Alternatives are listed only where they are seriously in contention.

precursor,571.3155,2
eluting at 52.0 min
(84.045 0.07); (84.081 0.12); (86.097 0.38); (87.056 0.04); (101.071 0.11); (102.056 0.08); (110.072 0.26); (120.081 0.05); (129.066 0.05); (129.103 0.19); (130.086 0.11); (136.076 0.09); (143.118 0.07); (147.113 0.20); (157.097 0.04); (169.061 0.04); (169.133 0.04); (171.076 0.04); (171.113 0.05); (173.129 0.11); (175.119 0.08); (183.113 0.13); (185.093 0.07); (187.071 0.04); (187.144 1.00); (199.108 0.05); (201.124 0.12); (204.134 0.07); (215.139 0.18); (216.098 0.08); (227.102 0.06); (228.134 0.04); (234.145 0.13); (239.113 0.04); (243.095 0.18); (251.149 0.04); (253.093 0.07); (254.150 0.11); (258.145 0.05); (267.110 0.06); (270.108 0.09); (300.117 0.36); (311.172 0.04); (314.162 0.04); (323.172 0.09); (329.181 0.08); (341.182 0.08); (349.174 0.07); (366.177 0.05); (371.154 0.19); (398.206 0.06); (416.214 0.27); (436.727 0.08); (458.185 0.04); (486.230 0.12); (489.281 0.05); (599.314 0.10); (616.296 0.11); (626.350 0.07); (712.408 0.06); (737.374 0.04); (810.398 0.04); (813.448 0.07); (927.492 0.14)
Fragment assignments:
147.113 y1 +K
234.145 y2 +S
349.174 y3 +D
486.230 y4 +H
599.314 y5 +L
813.448 y7 +TI
927.492 y8 +N
215.139 b2 +TL
329.181 b3 +N
129.103 y1-18
130.086 y1-17
311.172 b3-18
187.144 a2
216.098 internal NT
228.134 internal LN
251.149 internal LH
253.093 internal HD
366.177 internal LHD
84.081 imm(K-17)
86.097 imm(L/I)
87.056 imm(N)
110.072 imm(H)
Putative peptide: TLNTILHDSK
Posterior probability: 0.99
Modified residues: none | Calculated monoisotopic mass: 1140.6139 Da | Precursor mass error: +2.2 ppm | Explained intensity: 49% | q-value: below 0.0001 | Protein: GM2 Activator Protein family member (gmap-1, G5ECE7) | Location: 222-231 | Measured neutral mass: 1140.616 Da | Order not shown by the fragments: T1-L2, T4-I5

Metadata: Species in the dataset: Caenorhabditis elegans and Homo sapiens. The peptides result from digestion with trypsin. Spectra from Q Exactive HF, fragmentation method HCD.